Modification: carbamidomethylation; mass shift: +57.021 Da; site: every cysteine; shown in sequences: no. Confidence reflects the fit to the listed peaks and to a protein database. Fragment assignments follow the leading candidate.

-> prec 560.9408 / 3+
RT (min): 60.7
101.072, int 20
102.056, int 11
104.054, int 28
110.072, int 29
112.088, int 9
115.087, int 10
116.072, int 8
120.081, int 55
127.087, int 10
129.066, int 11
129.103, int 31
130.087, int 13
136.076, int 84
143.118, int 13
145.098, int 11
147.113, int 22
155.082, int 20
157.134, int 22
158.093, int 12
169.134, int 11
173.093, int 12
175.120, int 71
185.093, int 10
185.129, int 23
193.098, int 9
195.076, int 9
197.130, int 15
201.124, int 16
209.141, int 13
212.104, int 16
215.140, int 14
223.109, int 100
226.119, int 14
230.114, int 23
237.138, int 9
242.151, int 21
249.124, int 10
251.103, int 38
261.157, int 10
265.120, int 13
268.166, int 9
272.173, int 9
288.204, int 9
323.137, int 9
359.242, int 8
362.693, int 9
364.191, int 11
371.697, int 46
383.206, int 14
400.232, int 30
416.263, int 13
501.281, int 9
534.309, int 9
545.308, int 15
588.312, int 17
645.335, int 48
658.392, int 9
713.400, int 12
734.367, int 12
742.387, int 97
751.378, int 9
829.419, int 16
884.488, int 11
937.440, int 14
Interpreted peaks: y1 +R 175.120 | y3 +PQ 400.232 | y4 +T 501.281 | y5 +S 588.312 | y6 +G 645.335 | y7 +P 742.387 | y7^2+ 371.697 | y8 +S 829.419 | b2 +SY 251.103 | b3 +L 364.191 | y1-NH3 158.093 | y3-NH3 383.206 | y7-H2O^2+ 362.693 | a2 223.109 | int PG-CO 127.087 | int PG 155.082 | int SP 185.093 | int QT-H2O 212.104 | int PQ 226.119 | int QT 230.114 | int LQ 242.151 | Imm-Q 101.072 | Imm-M 104.054 | Imm-R-NH3 112.088 | Imm-Y 136.076
Assignment: SYLQTQMSPGSTPQR
P(correct): 0.99
Modifications: none; Formula: C70H113N21O25S; Precursor mass error: +4.1 ppm; Bond coverage: 9 of 14; From protein: Peroxisomal acyl-coenzyme A oxidase 2 (ACOX2, Q99424); Residues: 454-468; Organism: Homo sapiens; Neutral mass: 1679.801 Da; Stretches of unproven order: S1-Y2, Q4-M7, P13-Q14

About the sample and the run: Origin (species): Homo sapiens. Experimental condition: method: Q Exactive, LC-MS/MS. Peptides were generated by digestion with trypsin. Fragmentation | HCD.